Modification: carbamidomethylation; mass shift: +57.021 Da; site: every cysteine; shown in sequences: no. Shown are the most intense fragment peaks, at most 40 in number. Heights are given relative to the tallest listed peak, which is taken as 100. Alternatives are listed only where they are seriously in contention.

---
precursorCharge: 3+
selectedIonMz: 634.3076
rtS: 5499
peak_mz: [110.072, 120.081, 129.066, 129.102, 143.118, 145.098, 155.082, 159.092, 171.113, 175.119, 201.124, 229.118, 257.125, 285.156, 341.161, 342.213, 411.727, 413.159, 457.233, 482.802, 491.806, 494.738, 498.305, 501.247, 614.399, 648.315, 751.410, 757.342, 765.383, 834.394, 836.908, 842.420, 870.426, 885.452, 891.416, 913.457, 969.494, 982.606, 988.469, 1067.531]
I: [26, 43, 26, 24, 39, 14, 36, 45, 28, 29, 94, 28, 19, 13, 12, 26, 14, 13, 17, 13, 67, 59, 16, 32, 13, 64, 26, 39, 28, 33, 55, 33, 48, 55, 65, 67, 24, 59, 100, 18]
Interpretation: DILRPSCAPGWFYYR
Confidence: 99%
Modifications: only the fixed ones
Chemical formula: C89H125N23O22S
Theoretical neutral mass: 1899.9090 Da
Matched intensity: 58%
Backbone bonds with an ion: 9 of 14
From protein: Regenerating islet-derived protein 4 (Reg4, Q9D8G5)
Position in protein: 23-37
Species: Mus musculus
Measured neutral mass: 1899.901 Da
Stretches of unproven order: D1-I2, L3-R4, P5-C7
Fragment annotation: imm(F) = 120.081; internal PG = 155.082; imm(W) = 159.092; y1 = 175.119; a2 = 201.124; b2 = 229.118; internal PGW = 341.161; b8²⁺ = 457.233; y7²⁺ = 494.738; b4 = 498.305; y3 = 501.247; y4 = 648.315; y5 = 834.394; y13²⁺ = 836.908; b7 = 842.420; y6 = 891.416; b8 = 913.457; y7 = 988.469; b10 = 1067.531

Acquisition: Biological source: Mus musculus. Sample details: genotype: wild type; health: healthy. Proteins were subjected to digestion with trypsin. Acquisition: HCD on Q Exactive HF-X.